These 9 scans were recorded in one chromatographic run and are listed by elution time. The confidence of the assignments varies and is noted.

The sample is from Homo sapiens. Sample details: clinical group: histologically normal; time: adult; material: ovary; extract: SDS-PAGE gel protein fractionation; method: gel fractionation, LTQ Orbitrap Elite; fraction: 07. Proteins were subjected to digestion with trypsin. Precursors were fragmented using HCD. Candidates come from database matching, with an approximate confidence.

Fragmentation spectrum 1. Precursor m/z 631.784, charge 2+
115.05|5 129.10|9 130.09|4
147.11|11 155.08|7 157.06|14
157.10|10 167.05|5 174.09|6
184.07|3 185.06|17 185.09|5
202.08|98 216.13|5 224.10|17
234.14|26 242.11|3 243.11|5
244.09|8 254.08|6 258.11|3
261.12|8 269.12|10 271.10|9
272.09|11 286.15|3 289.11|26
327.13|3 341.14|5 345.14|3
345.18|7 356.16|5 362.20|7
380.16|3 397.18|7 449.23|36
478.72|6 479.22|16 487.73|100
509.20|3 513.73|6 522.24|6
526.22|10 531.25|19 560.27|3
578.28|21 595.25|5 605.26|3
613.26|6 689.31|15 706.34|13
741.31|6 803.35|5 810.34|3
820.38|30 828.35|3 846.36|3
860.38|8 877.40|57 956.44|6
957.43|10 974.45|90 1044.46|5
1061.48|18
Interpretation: SNSPGNQESQSK
Certainty: 99%
Not ruled out: none
From protein: RNA-binding protein 44 (RBM44, Q6ZP01); Species: Homo sapiens
Marked peaks: 147.11 (y1) | 234.14 (y2) | 362.20 (y3) | 449.23 (y4) | 578.28 (y5) | 706.34 (y6) | 820.38 (y7) | 877.40 (y8) | 974.45 (y9) | 487.73 (y9²⁺) | 1061.48 (y10) | 531.25 (y10²⁺) | 202.08 (b2) | 289.11 (b3) | 129.10 (y1-H2O) | 130.09 (y1-NH3) | 216.13 (y2-H2O) | 345.18 (y3-NH3) | 560.27 (y5-H2O) | 689.31 (y6-NH3) | 803.35 (y7-NH3) | 860.38 (y8-NH3) | 956.44 (y9-H2O) | 957.43 (y9-NH3) | 478.72 (y9-H2O²⁺) | 479.22 (y9-NH3²⁺) | 1044.46 (y10-NH3) | 522.24 (y10-H2O²⁺) | 184.07 (b2-H2O) | 185.06 (b2-NH3) | 271.10 (b3-H2O) | 272.09 (b3-NH3) | 174.09 (a2) | 261.12 (a3) | 155.08 (PG internal) | 157.10 (SP-CO internal) | 185.09 (SP internal) | 224.10 (SPG-H2O internal) | 242.11 (SPG internal) | 243.11 (NQ internal) | 258.11 (QE internal) | 269.12 (PGN internal) | 327.13 (QES-H2O internal) | 345.14 (QES internal) | 356.16 (NSPG internal) | 397.18 (PGNQ internal) | 526.22 (PGNQE internal) | 613.26 (PGNQES internal)

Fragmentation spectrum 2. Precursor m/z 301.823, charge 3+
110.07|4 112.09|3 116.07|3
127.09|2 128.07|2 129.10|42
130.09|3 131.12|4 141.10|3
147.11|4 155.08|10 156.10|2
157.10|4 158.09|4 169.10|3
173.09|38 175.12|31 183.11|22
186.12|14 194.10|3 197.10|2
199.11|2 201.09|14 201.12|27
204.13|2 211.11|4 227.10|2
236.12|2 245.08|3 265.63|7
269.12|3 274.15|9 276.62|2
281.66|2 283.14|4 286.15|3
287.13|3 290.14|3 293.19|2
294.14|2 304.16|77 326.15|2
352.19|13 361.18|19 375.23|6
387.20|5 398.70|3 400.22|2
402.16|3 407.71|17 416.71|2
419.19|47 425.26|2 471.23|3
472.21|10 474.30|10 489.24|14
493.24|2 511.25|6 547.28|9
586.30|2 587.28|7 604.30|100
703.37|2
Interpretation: AEVGKDER
Certainty: 99%
Not ruled out: none
From protein: Band 4.1-like protein 2 (EPB41L2, O43491); Species: Homo sapiens
Marked peaks: 175.12 (y1) | 304.16 (y2) | 419.19 (y3) | 547.28 (y4) | 274.15 (y4²⁺) | 604.30 (y5) | 703.37 (y6) | 352.19 (y6²⁺) | 416.71 (y7²⁺) | 201.09 (b2) | 158.09 (y1-NH3) | 286.15 (y2-H2O) | 287.13 (y2-NH3) | 402.16 (y3-NH3) | 265.63 (y4-NH3²⁺) | 586.30 (y5-H2O) | 587.28 (y5-NH3) | 294.14 (y5-NH3²⁺) | 407.71 (y7-H2O²⁺) | 173.09 (a2) | 129.10 (VG-CO internal) | 157.10 (VG internal) | 186.12 (GK internal) | 245.08 (DE internal) | 400.22 (VGKD internal) | 112.09 (R-NH3 immonium)

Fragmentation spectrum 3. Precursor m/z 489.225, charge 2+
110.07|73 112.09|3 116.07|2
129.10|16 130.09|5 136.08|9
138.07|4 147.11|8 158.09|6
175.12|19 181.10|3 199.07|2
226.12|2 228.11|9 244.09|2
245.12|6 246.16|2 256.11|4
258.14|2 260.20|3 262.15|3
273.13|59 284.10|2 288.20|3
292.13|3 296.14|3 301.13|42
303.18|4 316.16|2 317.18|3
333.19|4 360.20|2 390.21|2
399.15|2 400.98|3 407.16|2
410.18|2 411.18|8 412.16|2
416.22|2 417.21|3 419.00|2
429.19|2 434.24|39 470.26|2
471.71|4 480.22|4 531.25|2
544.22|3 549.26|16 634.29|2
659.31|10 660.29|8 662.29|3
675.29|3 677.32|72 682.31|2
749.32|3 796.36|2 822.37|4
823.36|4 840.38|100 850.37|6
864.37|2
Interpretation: HYQDTASR
Certainty: 99%
Not ruled out: none
From protein: Hormone-sensitive lipase (LIPE, Q05469); Species: Homo sapiens
Marked peaks: 175.12 (y1) | 262.15 (y2) | 333.19 (y3) | 434.24 (y4) | 549.26 (y5) | 677.32 (y6) | 840.38 (y7) | 301.13 (b2) | 429.19 (b3) | 544.22 (b4) | 158.09 (y1-NH3) | 245.12 (y2-NH3) | 316.16 (y3-NH3) | 416.22 (y4-H2O) | 417.21 (y4-NH3) | 531.25 (y5-H2O) | 659.31 (y6-H2O) | 660.29 (y6-NH3) | 822.37 (y7-H2O) | 823.36 (y7-NH3) | 411.18 (b3-H2O) | 412.16 (b3-NH3) | 273.13 (a2) | 480.22 (prec-H2O²⁺) | 244.09 (QD internal) | 292.13 (YQ internal) | 407.16 (YQD internal) | 110.07 (H immonium) | 112.09 (R-NH3 immonium) | 136.08 (Y immonium)

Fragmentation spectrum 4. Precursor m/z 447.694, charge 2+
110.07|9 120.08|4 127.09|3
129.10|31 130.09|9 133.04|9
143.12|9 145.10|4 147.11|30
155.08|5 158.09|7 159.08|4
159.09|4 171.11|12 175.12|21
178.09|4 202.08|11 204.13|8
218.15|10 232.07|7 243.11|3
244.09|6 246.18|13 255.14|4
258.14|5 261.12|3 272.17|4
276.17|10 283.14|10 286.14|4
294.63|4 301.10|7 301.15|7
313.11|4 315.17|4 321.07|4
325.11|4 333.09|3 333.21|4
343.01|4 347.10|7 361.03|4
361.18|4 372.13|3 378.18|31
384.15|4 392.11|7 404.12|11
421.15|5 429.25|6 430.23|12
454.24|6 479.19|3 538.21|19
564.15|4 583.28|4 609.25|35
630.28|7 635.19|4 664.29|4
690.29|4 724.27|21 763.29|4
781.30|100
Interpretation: IGDAC[Carbamidomethyl]C[Carbamidomethyl]AK
Certainty: 99%
Not ruled out: none
From protein: Tudor domain-containing protein 1 (TDRD1, Q9BXT4); Species: Homo sapiens
Marked peaks: 147.11 (y1) | 218.15 (y2) | 378.18 (y3) | 538.21 (y4) | 609.25 (y5) | 724.27 (y6) | 781.30 (y7) | 171.11 (b2) | 286.14 (b3) | 129.10 (y1-H2O) | 130.09 (y1-NH3) | 763.29 (y7-H2O) | 143.12 (a2) | 258.14 (a3) | 232.07 (AC[Carbamidomethyl] internal) | 244.09 (GDA internal) | 321.07 (C[Carbamidomethyl]C[Carbamidomethyl] internal) | 347.10 (DAC[Carbamidomethyl] internal) | 392.11 (AC[Carbamidomethyl]C[Carbamidomethyl] internal) | 404.12 (GDAC[Carbamidomethyl] internal) | 133.04 (C(cam) immonium)

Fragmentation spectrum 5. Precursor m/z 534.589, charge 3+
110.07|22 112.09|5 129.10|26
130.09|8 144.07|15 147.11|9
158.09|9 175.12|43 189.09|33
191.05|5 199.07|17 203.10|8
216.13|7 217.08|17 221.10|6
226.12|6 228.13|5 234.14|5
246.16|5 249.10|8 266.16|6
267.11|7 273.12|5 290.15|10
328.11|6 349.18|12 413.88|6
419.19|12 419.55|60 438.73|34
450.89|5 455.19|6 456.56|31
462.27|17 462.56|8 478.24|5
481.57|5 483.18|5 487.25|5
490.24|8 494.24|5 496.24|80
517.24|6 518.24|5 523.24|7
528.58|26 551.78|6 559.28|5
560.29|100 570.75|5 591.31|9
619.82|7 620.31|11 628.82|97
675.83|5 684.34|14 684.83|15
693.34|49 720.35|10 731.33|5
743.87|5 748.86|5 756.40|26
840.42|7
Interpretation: DTEHKDREELSSR
Certainty: 99%
Not ruled out: none
From protein: Glutamate-rich protein 3 (ERICH3, Q5RHP9); Species: Homo sapiens
Marked peaks: 175.12 (y1) | 349.18 (y3) | 462.27 (y4) | 591.31 (y5) | 720.35 (y6) | 438.73 (y7²⁺) | 496.24 (y8²⁺) | 560.29 (y9²⁺) | 628.82 (y10²⁺) | 419.55 (y10³⁺) | 693.34 (y11²⁺) | 462.56 (y11³⁺) | 743.87 (y12²⁺) | 217.08 (b2) | 483.18 (b4) | 570.75 (b9²⁺) | 158.09 (y1-NH3) | 551.78 (y9-NH3²⁺) | 619.82 (y10-H2O²⁺) | 620.31 (y10-NH3²⁺) | 684.34 (y11-H2O²⁺) | 684.83 (y11-NH3²⁺) | 199.07 (b2-H2O) | 328.11 (b3-H2O) | 189.09 (a2) | 455.19 (a4) | 528.58 (prec-H2O³⁺) | 249.10 (EH-H2O internal) | 266.16 (HK internal) | 267.11 (EH internal) | 110.07 (H immonium) | 112.09 (R-NH3 immonium)

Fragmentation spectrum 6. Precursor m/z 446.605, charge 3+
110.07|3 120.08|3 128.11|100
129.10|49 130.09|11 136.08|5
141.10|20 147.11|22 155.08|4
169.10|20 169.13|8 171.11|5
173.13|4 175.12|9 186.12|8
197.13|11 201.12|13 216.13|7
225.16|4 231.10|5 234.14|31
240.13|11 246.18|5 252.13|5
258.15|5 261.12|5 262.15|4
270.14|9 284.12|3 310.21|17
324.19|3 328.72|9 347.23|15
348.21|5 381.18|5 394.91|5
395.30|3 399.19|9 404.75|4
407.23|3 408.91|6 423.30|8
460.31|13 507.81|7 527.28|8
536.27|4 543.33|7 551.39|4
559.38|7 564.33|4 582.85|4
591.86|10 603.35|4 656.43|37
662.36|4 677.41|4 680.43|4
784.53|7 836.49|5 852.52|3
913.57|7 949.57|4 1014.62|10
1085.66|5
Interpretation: [Acetyl]-LPATEKPVLLSK
Certainty: 99%
Not ruled out: none
From protein: Hypoxia up-regulated protein 1 (HYOU1, Q9Y4L1); Species: Homo sapiens
Marked peaks: 147.11 (y1) | 234.14 (y2) | 347.23 (y3) | 460.31 (y4) | 559.38 (y5) | 656.43 (y6) | 328.72 (y6²⁺) | 784.53 (y7) | 913.57 (y8) | 1014.62 (y9) | 507.81 (y9²⁺) | 1085.66 (y10) | 543.33 (y10²⁺) | 591.86 (y11²⁺) | 394.91 (y11³⁺) | 324.19 (b3) | 129.10 (y1-H2O) | 130.09 (y1-NH3) | 216.13 (y2-H2O) | 582.85 (y11-H2O²⁺) | 407.23 (b4-H2O) | 536.27 (b5-H2O) | 128.11 (a1) | 225.16 (a2) | 141.10 (PA-CO internal) | 169.10 (PA internal) | 169.13 (PV-CO internal) | 173.13 (LS-CO internal) | 197.13 (PV internal) | 201.12 (LS internal) | 231.10 (TE internal) | 240.13 (EK-H2O internal) | 252.13 (PAT-H2O internal) | 258.15 (EK internal) | 270.14 (PAT internal) | 310.21 (PVL internal) | 399.19 (PATE internal) | 423.30 (PVLL internal) | 527.28 (PATEK internal)

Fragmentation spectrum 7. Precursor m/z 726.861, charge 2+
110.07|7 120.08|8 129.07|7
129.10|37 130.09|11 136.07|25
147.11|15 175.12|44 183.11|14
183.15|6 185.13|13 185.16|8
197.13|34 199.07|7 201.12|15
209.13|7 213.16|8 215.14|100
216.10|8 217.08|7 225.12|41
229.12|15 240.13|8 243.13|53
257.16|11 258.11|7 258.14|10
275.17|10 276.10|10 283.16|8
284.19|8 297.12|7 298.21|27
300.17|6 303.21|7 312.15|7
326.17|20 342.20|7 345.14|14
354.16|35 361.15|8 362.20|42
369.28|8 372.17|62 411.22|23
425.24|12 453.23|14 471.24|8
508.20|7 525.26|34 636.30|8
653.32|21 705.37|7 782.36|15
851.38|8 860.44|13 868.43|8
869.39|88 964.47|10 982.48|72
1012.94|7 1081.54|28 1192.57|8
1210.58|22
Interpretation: ELEVLSEQYSQK
Certainty: 80%
Not ruled out: ELQ[Deamidated]VLSEQYSQK, probability 10%
Another sequence also explains some of the peaks.
Marked peaks, assuming the first: 147.11 (y1) | 275.17 (y2) | 362.20 (y3) | 525.26 (y4) | 653.32 (y5) | 782.36 (y6) | 869.39 (y7) | 982.48 (y8) | 1081.54 (y9) | 1210.58 (y10) | 243.13 (b2) | 372.17 (b3) | 471.24 (b4) | 129.10 (y1-H2O) | 130.09 (y1-NH3) | 257.16 (y2-H2O) | 258.14 (y2-NH3) | 636.30 (y5-NH3) | 851.38 (y7-H2O) | 964.47 (y8-H2O) | 1192.57 (y10-H2O) | 225.12 (b2-H2O) | 354.16 (b3-H2O) | 453.23 (b4-H2O) | 215.14 (a2) | 183.11 (LS-H2O internal) | 185.16 (VL-CO internal) | 199.07 (SE-H2O internal) | 201.12 (LS internal) | 213.16 (VL internal) | 216.10 (SQ internal) | 217.08 (SE internal) | 229.12 (EV internal) | 258.11 (EQ internal) | 342.20 (LEV internal) | 345.14 (SEQ internal) | 508.20 (SEQY internal) | 136.07 (Y immonium)

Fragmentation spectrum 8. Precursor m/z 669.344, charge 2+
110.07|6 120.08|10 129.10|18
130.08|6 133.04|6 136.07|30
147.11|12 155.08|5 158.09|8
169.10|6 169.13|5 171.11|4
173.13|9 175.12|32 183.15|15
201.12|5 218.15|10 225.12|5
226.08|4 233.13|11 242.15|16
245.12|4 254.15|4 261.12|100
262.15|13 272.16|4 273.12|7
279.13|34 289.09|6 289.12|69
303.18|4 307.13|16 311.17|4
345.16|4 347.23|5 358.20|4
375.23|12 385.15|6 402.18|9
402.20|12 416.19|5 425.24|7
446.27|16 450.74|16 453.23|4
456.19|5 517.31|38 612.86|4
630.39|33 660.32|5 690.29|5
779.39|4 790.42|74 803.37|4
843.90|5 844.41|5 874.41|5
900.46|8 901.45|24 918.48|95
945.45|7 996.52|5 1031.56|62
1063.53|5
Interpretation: [Acetyl]-TYIQC[Carbamidomethyl]IAAISR
Certainty: 99%
Not ruled out: none
From protein: Cullin-associated NEDD8-dissociated protein 1 (CAND1, Q86VP6); Species: Homo sapiens
Marked peaks: 175.12 (y1) | 262.15 (y2) | 375.23 (y3) | 446.27 (y4) | 517.31 (y5) | 630.39 (y6) | 790.42 (y7) | 918.48 (y8) | 1031.56 (y9) | 307.13 (b2) | 158.09 (y1-NH3) | 245.12 (y2-NH3) | 358.20 (y3-NH3) | 900.46 (y8-H2O) | 901.45 (y8-NH3) | 450.74 (y8-H2O²⁺) | 289.12 (b2-H2O) | 402.20 (b3-H2O) | 690.29 (b5-H2O) | 803.37 (b6-H2O) | 874.41 (b7-H2O) | 945.45 (b8-H2O) | 279.13 (a2) | 173.13 (IS-CO internal) | 201.12 (IS internal) | 242.15 (IQ internal) | 254.15 (AIS-H2O internal) | 272.16 (AIS internal) | 289.09 (QC[Carbamidomethyl] internal) | 345.16 (C[Carbamidomethyl]IA internal) | 402.18 (IQC[Carbamidomethyl] internal) | 416.19 (C[Carbamidomethyl]IAA internal) | 133.04 (C(cam) immonium) | 136.07 (Y immonium)

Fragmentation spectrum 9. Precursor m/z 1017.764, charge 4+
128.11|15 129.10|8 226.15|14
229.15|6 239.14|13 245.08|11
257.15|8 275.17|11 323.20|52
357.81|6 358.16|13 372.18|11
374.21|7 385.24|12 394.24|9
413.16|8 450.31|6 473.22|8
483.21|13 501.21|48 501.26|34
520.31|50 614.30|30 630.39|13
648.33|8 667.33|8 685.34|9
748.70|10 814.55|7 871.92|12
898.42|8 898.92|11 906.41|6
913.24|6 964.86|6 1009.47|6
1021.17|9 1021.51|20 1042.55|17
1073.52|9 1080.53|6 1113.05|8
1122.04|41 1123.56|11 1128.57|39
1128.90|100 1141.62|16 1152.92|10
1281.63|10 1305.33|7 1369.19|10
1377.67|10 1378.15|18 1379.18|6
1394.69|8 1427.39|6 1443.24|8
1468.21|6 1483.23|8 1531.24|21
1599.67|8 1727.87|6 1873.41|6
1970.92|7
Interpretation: [Acetyl]-LTDELAPPKPPLPEGEVPPPRPPPPEEKDEEFPEQK
Certainty: 90%
Not ruled out: none
From protein: Vinculin (VCL, P18206); Species: Homo sapiens
Marked peaks: 275.17 (y2) | 501.26 (y4) | 648.33 (y5) | 906.41 (y7) | 898.42 (y15²⁺) | 1073.52 (y18²⁺) | 1122.04 (y19²⁺) | 1377.67 (y24²⁺) | 1531.24 (y27²⁺) | 1021.17 (y27³⁺) | 1128.57 (y30³⁺) | 1727.87 (y31²⁺) | 257.15 (b2) | 372.18 (b3) | 501.21 (b4) | 614.30 (b5) | 685.34 (b6) | 129.10 (y1-H2O) | 1113.05 (y19-H2O²⁺) | 239.14 (b2-H2O) | 483.21 (b4-H2O) | 667.33 (b6-H2O) | 128.11 (a1) | 229.15 (a2) | 473.22 (a4) | 323.20 (PPK internal) | 358.16 (DEL internal) | 394.24 (APPK internal) | 413.16 (PEGE internal) | 630.39 (PPKPPL internal) | 898.92 (y15²⁺ isotope) | 1021.51 (y27³⁺ isotope) | 1128.90 (y30³⁺ isotope)